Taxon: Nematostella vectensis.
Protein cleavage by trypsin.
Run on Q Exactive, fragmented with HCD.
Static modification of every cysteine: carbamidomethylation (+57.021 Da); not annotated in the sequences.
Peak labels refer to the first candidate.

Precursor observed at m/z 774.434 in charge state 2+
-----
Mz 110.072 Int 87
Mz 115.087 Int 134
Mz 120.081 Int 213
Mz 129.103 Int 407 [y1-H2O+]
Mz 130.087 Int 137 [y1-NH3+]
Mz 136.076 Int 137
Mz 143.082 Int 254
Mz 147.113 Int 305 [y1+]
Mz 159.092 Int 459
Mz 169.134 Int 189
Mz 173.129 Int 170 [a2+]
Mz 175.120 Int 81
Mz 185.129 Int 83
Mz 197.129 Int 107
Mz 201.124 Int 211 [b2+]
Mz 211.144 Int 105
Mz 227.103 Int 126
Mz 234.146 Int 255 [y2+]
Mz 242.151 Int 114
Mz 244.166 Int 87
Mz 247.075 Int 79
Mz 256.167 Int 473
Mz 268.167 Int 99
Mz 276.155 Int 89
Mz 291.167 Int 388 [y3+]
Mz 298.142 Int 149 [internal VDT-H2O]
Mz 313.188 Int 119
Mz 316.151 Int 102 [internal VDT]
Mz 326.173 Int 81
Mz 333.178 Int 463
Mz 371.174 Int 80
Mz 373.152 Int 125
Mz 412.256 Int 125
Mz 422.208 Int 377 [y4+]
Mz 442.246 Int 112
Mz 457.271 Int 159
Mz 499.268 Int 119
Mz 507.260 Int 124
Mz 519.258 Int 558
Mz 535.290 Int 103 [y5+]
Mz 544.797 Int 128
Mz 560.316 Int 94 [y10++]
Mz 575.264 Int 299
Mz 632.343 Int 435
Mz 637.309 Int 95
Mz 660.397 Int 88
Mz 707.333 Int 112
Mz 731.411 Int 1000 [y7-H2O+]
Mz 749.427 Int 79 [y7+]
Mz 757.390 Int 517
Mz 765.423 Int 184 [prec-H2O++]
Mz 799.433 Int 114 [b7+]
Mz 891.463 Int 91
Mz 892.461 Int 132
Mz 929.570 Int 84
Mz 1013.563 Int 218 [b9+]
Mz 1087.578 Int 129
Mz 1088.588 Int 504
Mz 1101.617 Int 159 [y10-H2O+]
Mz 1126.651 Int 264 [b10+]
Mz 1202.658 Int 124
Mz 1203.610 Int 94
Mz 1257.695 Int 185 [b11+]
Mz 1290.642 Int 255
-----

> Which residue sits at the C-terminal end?
Residue: lysine (K).

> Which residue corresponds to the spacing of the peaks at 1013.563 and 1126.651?
It works out to 113.088, which fits leucine or isoleucine (L/I) (residue mass 113.084).

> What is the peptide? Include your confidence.
TVLDRVDTIIMGSK
Est. probability: 99%

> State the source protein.
Bacterial bifunctional deaminase-reductase C-terminal domain-containing protein (NEMVEDRAFT_v1g202366, A7RUJ1), residues 43 to 56.